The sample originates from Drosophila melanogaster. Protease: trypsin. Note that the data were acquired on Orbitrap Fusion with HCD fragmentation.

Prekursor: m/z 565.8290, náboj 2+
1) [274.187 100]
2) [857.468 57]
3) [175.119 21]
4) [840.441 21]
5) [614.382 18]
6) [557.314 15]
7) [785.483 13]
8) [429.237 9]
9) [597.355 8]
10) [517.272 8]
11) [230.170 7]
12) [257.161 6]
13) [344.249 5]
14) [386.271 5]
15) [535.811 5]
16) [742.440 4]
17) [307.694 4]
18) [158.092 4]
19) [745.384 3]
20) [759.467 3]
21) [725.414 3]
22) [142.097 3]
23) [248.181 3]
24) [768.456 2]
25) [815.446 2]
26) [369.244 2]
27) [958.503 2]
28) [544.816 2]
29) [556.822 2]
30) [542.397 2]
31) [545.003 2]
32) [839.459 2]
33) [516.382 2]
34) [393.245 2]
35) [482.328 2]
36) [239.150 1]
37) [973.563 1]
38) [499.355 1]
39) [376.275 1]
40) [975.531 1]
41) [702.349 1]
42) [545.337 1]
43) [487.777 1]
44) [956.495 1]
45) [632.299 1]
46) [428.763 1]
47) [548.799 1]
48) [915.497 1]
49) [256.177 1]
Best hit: (+229.16)-RLDQDVR
Est. probability: 99%
Not ruled out: nothing close
Mass error: +2.5 ppm; Bond coverage: 6 of 6; Protein: Leucine-rich PPR motif-containing protein, mitochondrial (bsf, Q9VJ86); Observed mass: 1129.643 Da
Peak identities:
* 274.187 = y2
* 857.468 = b5
* 175.119 = y1
* 840.441 = b5-17
* 614.382 = b3
* 557.314 = p-17(2+)
* 429.237 = b5(2+)
* 597.355 = b3-17
* 517.272 = y4
* 230.170 = cleaved tag
* 257.161 = y2-17
* 386.271 = b1
* 742.440 = b4
* 158.092 = y1-17
* 745.384 = y6
* 725.414 = b4-17
* 556.822 = p-18(2+)
* 839.459 = b5-18
* 482.328 = b2-17
* 499.355 = b2
* 632.299 = y5
* 256.177 = y2-18